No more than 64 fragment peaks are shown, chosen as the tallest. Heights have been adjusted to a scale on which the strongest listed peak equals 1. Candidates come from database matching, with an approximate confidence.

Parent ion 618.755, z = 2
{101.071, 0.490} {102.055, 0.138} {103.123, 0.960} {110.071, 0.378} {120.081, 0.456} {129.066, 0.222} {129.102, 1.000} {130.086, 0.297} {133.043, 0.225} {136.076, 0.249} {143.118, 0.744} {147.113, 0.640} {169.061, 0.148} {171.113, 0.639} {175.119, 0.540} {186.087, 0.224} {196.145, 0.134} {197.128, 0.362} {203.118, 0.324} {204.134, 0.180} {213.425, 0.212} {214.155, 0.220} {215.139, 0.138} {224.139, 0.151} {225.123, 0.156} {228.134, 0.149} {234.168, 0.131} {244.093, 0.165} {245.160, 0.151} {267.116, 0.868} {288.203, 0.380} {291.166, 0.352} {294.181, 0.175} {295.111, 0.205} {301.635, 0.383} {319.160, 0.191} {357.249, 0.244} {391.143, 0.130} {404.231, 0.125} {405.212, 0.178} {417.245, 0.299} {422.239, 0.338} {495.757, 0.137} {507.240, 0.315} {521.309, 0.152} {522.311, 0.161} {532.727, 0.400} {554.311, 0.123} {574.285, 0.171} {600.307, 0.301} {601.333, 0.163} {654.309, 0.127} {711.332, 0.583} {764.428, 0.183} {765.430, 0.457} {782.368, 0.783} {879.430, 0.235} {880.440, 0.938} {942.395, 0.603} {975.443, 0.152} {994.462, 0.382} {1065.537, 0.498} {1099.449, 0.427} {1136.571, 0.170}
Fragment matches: 147.113 -> y1+, 291.166 -> y3+, 507.240 -> y5+, 654.309 -> y6+, 711.332 -> y7+, 782.368 -> y8+, 942.395 -> y9+, 295.111 -> b2+, 129.102 -> y1-H2O+, 130.086 -> y1-NH3+, 391.143 -> b3-CH4SO+, 267.116 -> a2+, 120.081 -> immonium F, 133.043 -> immonium C(cam)
Peptide: M[Oxidation]FC[Carbamidomethyl]AGFTDGSK
Match confidence: 99%
Mods: oxidation on M1 and carbamidomethylation on C3; Elemental formula: C52H77N13O18S2; Bonds covered: 7 of 10; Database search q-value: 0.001; Specificity: one end was not made by the enzyme; Residues whose order the peaks leave open: M1-F2, T7-D8, G9-S10

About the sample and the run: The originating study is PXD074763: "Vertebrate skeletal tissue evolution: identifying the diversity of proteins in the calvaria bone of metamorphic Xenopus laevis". Taxonomy: Xenopus laevis. Stage NF60 calvaria cleaned with collagenase/trypsin and dried, chondroitinase-treated, then extracted sequentially with 4 M guanidine (E1) and 0.5 M EDTA (E2). SP3 cleanup and trypsin digestion, reversed-phase nanoLC on UltiMate 3000 with Q Exactive HF-X, HCD. Sample conditions: material: calvaria bone (frontoparietal); time: stage NF60 (metamorphic tadpole). Cleaved with trypsin. The measurements were made on Q Exactive HF-X. Charge deconvolution was applied to those fragments whose charge was readable.